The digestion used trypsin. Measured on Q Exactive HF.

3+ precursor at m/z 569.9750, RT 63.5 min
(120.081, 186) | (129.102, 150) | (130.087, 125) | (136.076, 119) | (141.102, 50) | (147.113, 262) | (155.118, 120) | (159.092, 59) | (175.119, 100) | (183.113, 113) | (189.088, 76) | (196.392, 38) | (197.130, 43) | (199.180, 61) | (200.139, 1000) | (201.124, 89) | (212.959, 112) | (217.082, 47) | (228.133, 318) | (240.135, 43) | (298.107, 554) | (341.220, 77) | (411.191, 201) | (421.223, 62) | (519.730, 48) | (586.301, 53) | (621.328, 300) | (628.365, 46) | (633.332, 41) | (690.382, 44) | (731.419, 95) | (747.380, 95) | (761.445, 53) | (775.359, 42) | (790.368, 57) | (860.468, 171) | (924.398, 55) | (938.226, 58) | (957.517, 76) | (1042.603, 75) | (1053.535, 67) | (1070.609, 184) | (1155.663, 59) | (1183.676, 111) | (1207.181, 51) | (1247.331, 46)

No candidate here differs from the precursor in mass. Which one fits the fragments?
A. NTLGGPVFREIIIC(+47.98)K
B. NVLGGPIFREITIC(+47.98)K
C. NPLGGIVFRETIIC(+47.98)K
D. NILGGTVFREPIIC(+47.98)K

Pick D, NILGGTVFREPIIC(+47.98)K.

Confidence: very likely, 90%
Peak annotations:
mz,ion
120.08,imm(F)
129.10,y1-18
130.09,y1-17
147.11,y1
183.11,internal-TV-18
200.14,a2
201.12,internal-TV
228.13,b2
298.11,y2
341.22,b3
411.19,y3
621.33,y5
1053.54,y8